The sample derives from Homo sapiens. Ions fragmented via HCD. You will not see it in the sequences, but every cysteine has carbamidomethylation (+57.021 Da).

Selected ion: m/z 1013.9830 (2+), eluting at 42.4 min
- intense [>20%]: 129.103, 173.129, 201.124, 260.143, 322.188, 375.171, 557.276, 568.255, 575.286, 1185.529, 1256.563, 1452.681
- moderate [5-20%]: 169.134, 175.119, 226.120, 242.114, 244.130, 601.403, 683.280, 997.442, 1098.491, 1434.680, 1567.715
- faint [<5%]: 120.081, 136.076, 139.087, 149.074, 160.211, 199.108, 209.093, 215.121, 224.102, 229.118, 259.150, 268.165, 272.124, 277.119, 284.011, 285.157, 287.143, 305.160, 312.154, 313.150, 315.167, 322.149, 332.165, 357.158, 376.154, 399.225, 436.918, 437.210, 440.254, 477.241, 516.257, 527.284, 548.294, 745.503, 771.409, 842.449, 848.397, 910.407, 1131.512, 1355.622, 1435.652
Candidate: SLMKDPVASTSNLDMDFR
Assignment confidence: secure, 99%
PTMs: none
Elemental formula: C85H139N23O30S2
Theoretical neutral mass: 2025.9500 Da
Precursor error: +0.7 ppm
Intensity explained: 79%
Backbone bonds with an ion: 15 of 17
Source protein: Phospholipid transfer protein (PLTP, P55058)
Location: 218-235
Protein's organism: Homo sapiens
Observed mass: 2025.951 Da
Order not shown by the fragments: S1-L2, N12-L13
Interpreted peaks: 175.119 -> y1; 322.188 -> y2; 437.210 -> y3; 568.255 -> y4; 683.280 -> y5; 910.407 -> y7; 997.442 -> y8; 1098.491 -> y9; 1185.529 -> y10; 1256.563 -> y11; 1355.622 -> y12; 1452.681 -> y13; 1567.715 -> y14; 848.397 -> y15 2+; 201.124 -> b2; 332.165 -> b3; 575.286 -> b5; 771.409 -> b7; 842.449 -> b8; 305.160 -> y2-NH3; 1434.680 -> y13-H2O; 1435.652 -> y13-NH3; 557.276 -> b5-H2O; 173.129 -> a2; 229.118 -> internal LD; 244.130 -> internal KD; 260.143 -> internal MK; 268.165 -> internal PVA; 312.154 -> internal DPV; 315.167 -> internal SNL; 375.171 -> internal MKD; 440.254 -> internal KDPV; 120.081 -> imm. F